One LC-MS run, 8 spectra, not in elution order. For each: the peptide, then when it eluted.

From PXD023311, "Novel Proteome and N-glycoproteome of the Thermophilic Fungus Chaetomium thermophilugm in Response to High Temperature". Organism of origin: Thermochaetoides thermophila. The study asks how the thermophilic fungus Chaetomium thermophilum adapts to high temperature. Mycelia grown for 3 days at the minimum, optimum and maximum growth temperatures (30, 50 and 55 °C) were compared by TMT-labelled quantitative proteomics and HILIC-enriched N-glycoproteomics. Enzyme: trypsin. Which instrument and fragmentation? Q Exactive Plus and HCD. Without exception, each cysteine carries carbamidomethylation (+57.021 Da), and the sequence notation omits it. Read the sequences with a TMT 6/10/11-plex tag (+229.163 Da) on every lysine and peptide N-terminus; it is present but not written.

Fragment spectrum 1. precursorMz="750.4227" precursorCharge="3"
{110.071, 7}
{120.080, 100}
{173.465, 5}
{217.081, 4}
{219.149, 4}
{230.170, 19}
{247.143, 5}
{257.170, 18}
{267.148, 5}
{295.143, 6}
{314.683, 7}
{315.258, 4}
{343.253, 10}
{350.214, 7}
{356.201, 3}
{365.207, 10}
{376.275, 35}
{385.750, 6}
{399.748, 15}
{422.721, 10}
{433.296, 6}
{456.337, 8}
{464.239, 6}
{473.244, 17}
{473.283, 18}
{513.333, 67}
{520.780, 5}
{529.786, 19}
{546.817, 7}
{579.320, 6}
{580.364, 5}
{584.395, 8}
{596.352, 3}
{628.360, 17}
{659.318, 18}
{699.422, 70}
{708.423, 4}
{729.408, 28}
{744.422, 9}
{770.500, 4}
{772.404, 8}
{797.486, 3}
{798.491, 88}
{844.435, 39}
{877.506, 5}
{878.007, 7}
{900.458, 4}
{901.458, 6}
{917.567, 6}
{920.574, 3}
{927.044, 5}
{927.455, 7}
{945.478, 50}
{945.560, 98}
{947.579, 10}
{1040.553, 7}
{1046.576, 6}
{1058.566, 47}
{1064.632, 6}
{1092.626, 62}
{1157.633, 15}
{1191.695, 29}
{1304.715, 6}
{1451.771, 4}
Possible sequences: {"ILQDVFFVLTDTDHK": "99%"}
Ions assigned: 376.275 [y1 +K] | 513.333 [y2 +H] | 257.170 [y2(2+)] | 628.360 [y3 +D] | 314.683 [y3(2+)] | 729.408 [y4 +T] | 365.207 [y4(2+)] | 844.435 [y5 +D] | 422.721 [y5(2+)] | 945.478 [y6 +T] | 473.244 [y6(2+)] | 1058.566 [y7 +L] | 529.786 [y7(2+)] | 1157.633 [y8 +V] | 579.320 [y8(2+)] | 1451.771 [y10 +FF] | 343.253 [b1 +I] | 456.337 [b2 +L] | 584.395 [b3 +Q] | 699.422 [b4 +D] | 798.491 [b5 +V] | 945.560 [b6 +F] | 1092.626 [b7 +F] | 1191.695 [b8 +V] | 356.201 [y4-H2O(2+)] | 464.239 [y6-H2O(2+)] | 1040.553 [y7-H2O] | 520.780 [y7-H2O(2+)] | 315.258 [a1] | 770.500 [a5] | 917.567 [a6] | 1064.632 [a7] | 744.422 [precursor-H2O(3+)] | 217.081 [internal-TD] | 219.149 [internal-VF-CO] | 247.143 [internal-VF] | 267.148 [internal-FF-CO] | 295.143 [internal-FF] | 110.071 [imm H] | 120.080 [imm F] | 230.170 [tag ion]
Eluted at 37.0 min

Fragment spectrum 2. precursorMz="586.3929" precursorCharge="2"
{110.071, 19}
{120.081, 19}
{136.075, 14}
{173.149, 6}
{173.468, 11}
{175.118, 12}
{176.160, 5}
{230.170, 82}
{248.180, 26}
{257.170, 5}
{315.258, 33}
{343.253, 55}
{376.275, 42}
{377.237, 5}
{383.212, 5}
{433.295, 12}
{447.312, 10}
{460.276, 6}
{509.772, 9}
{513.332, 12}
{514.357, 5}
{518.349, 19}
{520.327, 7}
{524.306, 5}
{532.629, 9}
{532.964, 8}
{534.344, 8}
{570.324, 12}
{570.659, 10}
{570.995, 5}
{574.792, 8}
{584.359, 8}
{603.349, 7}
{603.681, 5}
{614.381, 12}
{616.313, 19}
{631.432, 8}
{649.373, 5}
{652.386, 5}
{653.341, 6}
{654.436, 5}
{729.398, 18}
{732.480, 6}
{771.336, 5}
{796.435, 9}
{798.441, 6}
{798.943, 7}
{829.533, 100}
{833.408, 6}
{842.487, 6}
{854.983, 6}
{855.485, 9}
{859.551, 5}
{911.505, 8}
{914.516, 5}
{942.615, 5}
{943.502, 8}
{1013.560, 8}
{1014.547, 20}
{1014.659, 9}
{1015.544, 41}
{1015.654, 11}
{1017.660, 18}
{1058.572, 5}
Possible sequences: {"LPTIAAK": "99%"}
Ions assigned: 376.275 [y1 +K] | 447.312 [y2 +A] | 518.349 [y3 +A] | 631.432 [y4 +I] | 732.480 [y5 +T] | 829.533 [y6 +P] | 343.253 [b1 +L] | 654.436 [b4 +PTI] | 315.258 [a1] | 230.170 [tag ion]
Eluted at 21.4 min

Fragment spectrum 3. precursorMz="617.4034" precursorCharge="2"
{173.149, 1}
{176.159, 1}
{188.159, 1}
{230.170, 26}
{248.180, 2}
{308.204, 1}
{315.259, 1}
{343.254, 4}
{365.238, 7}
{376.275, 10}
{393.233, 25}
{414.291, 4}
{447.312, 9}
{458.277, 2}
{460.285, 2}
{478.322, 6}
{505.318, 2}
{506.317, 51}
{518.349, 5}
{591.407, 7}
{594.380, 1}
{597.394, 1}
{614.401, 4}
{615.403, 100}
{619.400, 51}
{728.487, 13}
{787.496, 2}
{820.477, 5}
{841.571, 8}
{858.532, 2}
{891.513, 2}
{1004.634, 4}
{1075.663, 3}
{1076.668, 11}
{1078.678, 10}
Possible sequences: {"YLIPAAK": "99%"}
Ions assigned: 376.275 [y1 +K] | 447.312 [y2 +A] | 518.349 [y3 +A] | 615.403 [y4 +P] | 308.204 [y4(2+)] | 728.487 [y5 +I] | 841.571 [y6 +L] | 393.233 [b1 +Y] | 506.317 [b2 +L] | 619.400 [b3 +I] | 787.496 [b5 +PA] | 858.532 [b6 +A] | 597.394 [y4-H2O] | 365.238 [a1] | 478.322 [a2] | 591.407 [a3] | 230.170 [tag ion]
Eluted at 22.1 min

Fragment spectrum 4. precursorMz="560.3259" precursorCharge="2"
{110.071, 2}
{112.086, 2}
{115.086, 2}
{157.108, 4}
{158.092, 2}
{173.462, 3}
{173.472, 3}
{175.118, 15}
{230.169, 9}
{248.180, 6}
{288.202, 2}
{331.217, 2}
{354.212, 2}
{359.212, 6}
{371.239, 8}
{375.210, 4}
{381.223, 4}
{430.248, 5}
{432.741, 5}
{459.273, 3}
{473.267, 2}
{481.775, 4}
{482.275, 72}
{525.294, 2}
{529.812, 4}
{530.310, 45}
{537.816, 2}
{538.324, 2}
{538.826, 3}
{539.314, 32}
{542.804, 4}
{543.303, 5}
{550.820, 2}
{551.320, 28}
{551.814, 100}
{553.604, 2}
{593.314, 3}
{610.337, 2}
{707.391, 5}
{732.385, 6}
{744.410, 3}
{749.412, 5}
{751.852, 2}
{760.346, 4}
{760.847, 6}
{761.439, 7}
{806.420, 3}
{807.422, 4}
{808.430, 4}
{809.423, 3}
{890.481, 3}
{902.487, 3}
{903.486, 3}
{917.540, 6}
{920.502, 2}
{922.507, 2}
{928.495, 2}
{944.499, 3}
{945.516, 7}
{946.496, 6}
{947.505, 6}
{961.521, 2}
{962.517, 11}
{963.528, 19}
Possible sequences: {"EAYRPVR": "90%"}
Ions assigned: 175.118 [y1 +R] | 371.239 [y3 +PV] | 761.439 [y6 +AYR] | 381.223 [y6(2+)] | 359.212 [b1 +E] | 430.248 [b2 +A] | 593.314 [b3 +Y] | 749.412 [b4 +R] | 375.210 [b4(2+)] | 473.267 [b6(2+) +PV] | 157.108 [y1-H2O] | 158.092 [y1-NH3] | 354.212 [y3-NH3] | 744.410 [y6-NH3] | 732.385 [b4-NH3] | 331.217 [a1] | 551.320 [precursor-H2O(2+)] | 551.814 [precursor-NH3(2+)] | 112.086 [imm R-NH3] | 230.169 [tag ion]
Eluted at 7.9 min

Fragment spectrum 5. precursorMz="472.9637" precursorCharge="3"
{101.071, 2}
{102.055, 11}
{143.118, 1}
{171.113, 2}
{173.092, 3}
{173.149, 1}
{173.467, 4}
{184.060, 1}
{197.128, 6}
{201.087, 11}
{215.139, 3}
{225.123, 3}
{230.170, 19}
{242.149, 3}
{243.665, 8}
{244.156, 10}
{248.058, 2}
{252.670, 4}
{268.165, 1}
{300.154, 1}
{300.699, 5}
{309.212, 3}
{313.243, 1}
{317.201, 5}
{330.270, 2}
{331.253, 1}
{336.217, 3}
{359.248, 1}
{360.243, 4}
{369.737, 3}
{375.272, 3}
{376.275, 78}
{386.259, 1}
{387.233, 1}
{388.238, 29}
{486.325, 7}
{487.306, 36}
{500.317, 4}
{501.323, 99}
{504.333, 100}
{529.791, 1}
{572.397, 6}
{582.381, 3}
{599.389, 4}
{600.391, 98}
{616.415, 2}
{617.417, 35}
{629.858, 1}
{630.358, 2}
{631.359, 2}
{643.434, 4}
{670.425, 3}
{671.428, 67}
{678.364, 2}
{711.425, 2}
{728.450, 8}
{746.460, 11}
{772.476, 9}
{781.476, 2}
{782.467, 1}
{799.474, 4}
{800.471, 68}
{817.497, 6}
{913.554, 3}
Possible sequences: {"SAIVAELQK": "99%"}
Ions assigned: 376.275 [y1 +K] | 504.333 [y2 +Q] | 252.670 [y2(2+)] | 617.417 [y3 +L] | 309.212 [y3(2+)] | 746.460 [y4 +E] | 817.497 [y5 +A] | 317.201 [b1 +S] | 388.238 [b2 +A] | 501.323 [b3 +I] | 600.391 [b4 +V] | 671.428 [b5 +A] | 800.471 [b6 +E] | 913.554 [b7 +L] | 359.248 [y1-NH3] | 486.325 [y2-H2O] | 487.306 [y2-NH3] | 244.156 [y2-NH3(2+)] | 300.699 [y3-NH3(2+)] | 728.450 [y4-H2O] | 582.381 [b4-H2O] | 360.243 [a2] | 572.397 [a4] | 643.434 [a5] | 772.476 [a6] | 143.118 [internal-VA-CO] | 171.113 [internal-VA] | 173.092 [internal-AE-CO] | 201.087 [internal-AE] | 242.149 [internal-LQ] | 300.154 [internal-VAE] | 101.071 [imm Q] | 102.055 [imm E] | 230.170 [tag ion]
Eluted at 22.6 min

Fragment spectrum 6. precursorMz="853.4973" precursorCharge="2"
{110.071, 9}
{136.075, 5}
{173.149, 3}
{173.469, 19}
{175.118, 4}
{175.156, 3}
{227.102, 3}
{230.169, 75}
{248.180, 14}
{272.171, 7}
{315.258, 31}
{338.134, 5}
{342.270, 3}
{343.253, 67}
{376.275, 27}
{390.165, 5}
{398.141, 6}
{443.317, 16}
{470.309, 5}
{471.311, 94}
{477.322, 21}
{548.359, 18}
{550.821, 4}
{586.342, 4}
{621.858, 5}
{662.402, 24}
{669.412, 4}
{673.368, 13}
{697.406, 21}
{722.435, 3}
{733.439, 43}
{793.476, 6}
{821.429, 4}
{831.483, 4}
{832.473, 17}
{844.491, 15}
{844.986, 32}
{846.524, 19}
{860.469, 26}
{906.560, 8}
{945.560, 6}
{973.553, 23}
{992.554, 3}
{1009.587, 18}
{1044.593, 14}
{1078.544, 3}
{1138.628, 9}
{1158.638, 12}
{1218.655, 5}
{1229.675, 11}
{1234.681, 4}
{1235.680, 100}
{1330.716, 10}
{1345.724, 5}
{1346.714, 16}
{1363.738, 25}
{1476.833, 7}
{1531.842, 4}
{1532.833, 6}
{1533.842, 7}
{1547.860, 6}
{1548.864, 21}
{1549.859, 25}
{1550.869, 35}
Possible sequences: {"IQPEYIANATK": "99%"}
Ions assigned: 376.275 [y1 +K] | 477.322 [y2 +T] | 548.359 [y3 +A] | 662.402 [y4 +N] | 733.439 [y5 +A] | 846.524 [y6 +I] | 1009.587 [y7 +Y] | 1138.628 [y8 +E] | 1235.680 [y9 +P] | 1363.738 [y10 +Q] | 343.253 [b1 +I] | 471.311 [b2 +Q] | 697.406 [b4 +PE] | 860.469 [b5 +Y] | 973.553 [b6 +I] | 1044.593 [b7 +A] | 1158.638 [b8 +N] | 1229.675 [b9 +A] | 1330.716 [b10 +T] | 992.554 [y7-NH3] | 1218.655 [y9-NH3] | 1345.724 [y10-H2O] | 1346.714 [y10-NH3] | 673.368 [y10-H2O(2+)] | 315.258 [a1] | 443.317 [a2] | 669.412 [a4] | 832.473 [a5] | 945.560 [a6] | 844.491 [precursor-H2O(2+)] | 844.986 [precursor-NH3(2+)] | 227.102 [internal-PE] | 390.165 [internal-PEY] | 136.075 [imm Y] | 230.169 [tag ion]
Eluted at 21.1 min

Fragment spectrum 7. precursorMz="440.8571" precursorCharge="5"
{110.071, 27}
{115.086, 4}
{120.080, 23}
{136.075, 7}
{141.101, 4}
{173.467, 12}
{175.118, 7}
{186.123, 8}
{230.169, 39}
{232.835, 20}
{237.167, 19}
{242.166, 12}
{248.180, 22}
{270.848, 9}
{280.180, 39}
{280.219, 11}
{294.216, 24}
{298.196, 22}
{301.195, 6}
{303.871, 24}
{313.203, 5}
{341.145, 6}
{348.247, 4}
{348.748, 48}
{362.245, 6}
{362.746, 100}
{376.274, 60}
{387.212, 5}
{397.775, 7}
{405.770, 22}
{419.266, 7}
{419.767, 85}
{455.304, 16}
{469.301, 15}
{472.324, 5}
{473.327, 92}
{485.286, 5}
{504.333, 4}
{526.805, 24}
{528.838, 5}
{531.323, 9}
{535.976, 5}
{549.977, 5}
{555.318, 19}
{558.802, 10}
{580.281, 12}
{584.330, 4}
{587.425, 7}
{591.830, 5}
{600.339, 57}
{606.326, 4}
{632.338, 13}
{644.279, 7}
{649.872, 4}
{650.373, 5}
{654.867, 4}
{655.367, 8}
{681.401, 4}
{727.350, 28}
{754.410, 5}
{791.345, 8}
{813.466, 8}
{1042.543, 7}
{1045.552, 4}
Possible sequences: {"KHNVFM(ox)RPQDPK": "99%"}
Ions assigned: 376.274 [y1 +K] | 473.327 [y2 +P] | 237.167 [y2(2+)] | 813.466 [y5 +PQD] | 485.286 [y6(2+) +R] | 558.802 [y7(2+) +M(ox)] | 632.338 [y8(2+) +F] | 587.425 [b1 +K] | 294.216 [b1(2+)] | 362.746 [b2(2+) +H] | 242.166 [b2(3+)] | 419.767 [b3(2+) +N] | 280.180 [b3(3+)] | 469.301 [b4(2+) +V] | 313.203 [b4(3+)] | 526.805 [y7-CH4SO(2+)] | 600.339 [y8-CH4SO(2+)] | 341.145 [internal-PQD] | 110.071 [imm H] | 120.080 [imm F] | 230.169 [tag ion]
Eluted at 10.0 min

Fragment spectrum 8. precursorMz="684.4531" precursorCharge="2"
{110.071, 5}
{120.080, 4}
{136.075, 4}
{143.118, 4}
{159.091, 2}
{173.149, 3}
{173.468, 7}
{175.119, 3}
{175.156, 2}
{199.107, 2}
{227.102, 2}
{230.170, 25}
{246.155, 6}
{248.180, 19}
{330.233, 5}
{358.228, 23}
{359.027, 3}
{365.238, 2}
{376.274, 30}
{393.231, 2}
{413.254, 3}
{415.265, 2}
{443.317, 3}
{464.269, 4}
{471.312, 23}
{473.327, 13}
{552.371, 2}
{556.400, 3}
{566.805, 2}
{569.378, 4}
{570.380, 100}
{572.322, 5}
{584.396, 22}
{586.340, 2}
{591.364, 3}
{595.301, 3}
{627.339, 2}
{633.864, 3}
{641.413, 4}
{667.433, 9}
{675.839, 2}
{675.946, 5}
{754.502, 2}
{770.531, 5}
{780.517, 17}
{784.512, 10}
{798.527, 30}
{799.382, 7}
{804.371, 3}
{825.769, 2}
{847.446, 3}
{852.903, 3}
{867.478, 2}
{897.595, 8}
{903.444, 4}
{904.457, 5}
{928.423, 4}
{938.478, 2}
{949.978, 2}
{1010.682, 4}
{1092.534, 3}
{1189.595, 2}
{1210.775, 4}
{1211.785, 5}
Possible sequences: {"QLITIPPK": "99%"}
Ions assigned: 376.274 [y1 +K] | 473.327 [y2 +P] | 570.380 [y3 +P] | 784.512 [y5 +TI] | 897.595 [y6 +I] | 1010.682 [y7 +L] | 358.228 [b1 +Q] | 471.312 [b2 +L] | 584.396 [b3 +I] | 798.527 [b5 +TI] | 552.371 [y3-H2O] | 667.433 [b4-H2O] | 780.517 [b5-H2O] | 330.233 [a1] | 443.317 [a2] | 556.400 [a3] | 770.531 [a5] | 675.946 [precursor-NH3(2+)] | 230.170 [tag ion]
Eluted at 23.0 min